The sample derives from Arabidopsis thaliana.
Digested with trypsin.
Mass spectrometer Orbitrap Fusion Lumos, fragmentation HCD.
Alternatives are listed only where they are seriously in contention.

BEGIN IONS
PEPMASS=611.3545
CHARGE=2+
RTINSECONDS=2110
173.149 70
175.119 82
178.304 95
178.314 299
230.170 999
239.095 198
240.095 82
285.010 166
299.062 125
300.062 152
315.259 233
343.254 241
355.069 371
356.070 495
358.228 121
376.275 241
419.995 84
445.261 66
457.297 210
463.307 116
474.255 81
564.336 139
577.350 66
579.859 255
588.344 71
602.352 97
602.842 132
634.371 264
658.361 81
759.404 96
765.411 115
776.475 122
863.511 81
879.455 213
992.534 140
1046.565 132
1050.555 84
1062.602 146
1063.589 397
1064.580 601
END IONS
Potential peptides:
1. (tmt)-LNMGNSK(tmt), very strong
Chemical formula: C46[13C]8H94N12[15N]2O15S; Monoisotopic mass: 1220.6953 Da; Precursor mass error: -0.7 ppm; Share of listed intensity explained: 39%; Bonds covered: 6 of 6; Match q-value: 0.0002; Observed mass: 1220.694 Da; Order not shown by the fragments: none
Interpreted peaks: 230.170 whole tag, 315.259 a1, 343.254 b1, 376.275 y1, 457.297 b2, 463.307 y2, 577.350 y3, 602.352 p-18^2, 602.842 p-17^2, 634.371 y4, 759.404 b5, 765.411 y5, 879.455 y6